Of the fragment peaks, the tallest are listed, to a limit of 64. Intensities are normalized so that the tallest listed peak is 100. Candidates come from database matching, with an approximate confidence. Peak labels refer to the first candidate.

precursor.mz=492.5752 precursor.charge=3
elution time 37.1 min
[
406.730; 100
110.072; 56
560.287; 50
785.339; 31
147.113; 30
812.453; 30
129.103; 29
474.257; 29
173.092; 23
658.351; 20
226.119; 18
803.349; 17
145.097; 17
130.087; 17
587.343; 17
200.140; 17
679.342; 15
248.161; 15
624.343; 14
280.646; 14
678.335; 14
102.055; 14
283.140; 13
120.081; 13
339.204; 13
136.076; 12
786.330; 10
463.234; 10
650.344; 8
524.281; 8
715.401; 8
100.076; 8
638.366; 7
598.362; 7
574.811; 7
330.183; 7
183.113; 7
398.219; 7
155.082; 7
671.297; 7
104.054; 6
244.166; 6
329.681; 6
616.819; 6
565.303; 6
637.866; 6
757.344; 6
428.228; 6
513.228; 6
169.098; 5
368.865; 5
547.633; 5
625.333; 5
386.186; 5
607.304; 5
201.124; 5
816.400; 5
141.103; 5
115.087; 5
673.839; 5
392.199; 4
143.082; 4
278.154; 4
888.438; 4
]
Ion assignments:
102.06 → a1
104.05 → immonium M
129.10 → y1-H2O
130.09 → y1-NH3
147.11 → y1
278.15 → y2
280.65 → y5 2+
283.14 → internal PAN
392.20 → y3
463.23 → y4
513.23 → b4-H2O
560.29 → y5
616.82 → y11 2+
671.30 → b6-H2O
673.84 → y12 2+
785.34 → b7-H2O
786.33 → b7-NH3
803.35 → b7
Sequences that fit:
* ENMRTGNLPANMK - 99%
Precursor error: +1.2 ppm; Bond coverage: 8 of 12; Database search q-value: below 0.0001

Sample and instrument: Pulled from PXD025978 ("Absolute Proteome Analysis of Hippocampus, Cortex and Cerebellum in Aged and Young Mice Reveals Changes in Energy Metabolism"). The biological source of the sample is Mus musculus. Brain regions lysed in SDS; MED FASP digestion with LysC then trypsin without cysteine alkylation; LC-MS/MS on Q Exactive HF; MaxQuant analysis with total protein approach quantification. Sample details: strain: C57BL/10J; extract: SDS lysate, MED FASP LysC and trypsin digest. The protease here was trypsin. Instrument: Q Exactive HF, HCD.